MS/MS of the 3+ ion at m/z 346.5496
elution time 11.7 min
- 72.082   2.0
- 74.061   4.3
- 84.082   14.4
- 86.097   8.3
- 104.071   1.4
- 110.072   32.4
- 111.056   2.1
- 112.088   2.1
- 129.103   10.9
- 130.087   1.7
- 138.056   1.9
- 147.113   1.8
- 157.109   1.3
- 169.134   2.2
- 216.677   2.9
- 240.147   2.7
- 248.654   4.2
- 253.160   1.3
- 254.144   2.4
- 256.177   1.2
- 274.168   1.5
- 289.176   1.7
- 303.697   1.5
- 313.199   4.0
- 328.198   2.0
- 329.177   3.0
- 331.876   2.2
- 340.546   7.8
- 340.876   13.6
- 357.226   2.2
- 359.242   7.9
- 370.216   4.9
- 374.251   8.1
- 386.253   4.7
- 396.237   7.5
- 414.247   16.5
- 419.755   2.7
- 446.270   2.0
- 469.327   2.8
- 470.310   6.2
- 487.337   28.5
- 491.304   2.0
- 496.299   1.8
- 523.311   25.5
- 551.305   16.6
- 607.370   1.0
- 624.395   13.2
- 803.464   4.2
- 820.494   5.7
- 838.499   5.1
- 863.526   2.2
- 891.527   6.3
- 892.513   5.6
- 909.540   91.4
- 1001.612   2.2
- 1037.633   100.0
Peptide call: RVGTHIRAK
Assignment confidence: 99%
Formula: C44H80N18O11; Calculated monoisotopic mass: 1036.6254 Da; Precursor mass error: +1.5 ppm
Assigned peaks: imm. V 72.08, y1^2 74.06, imm. K-NH3 84.08, imm. L/I 86.10, imm. H 110.07, imm. R-NH3 112.09, y1-H2O 129.10, y1-NH3 130.09, y1 147.11, b2 256.18, b3 313.20, precursor-H2O^3 340.55, precursor-NH3^3 340.88, y3-NH3 357.23, y3 374.25, a4 386.25, b4-H2O 396.24, b4 414.25, b8^2 446.27, y4-H2O 469.33, y4-NH3 470.31, y4 487.34, a5 523.31, b5 551.31, y5-NH3 607.37, y5 624.40, b7-NH3 803.46, b7 820.49, y8-H2O 863.53, b8 891.53, precursor 1037.63

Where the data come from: Organism(s): Homo sapiens. Sample conditions: extract: MHC class I immunoprecipitated peptides. Undigested sample; no protease applied. Instrument used: orbitrap.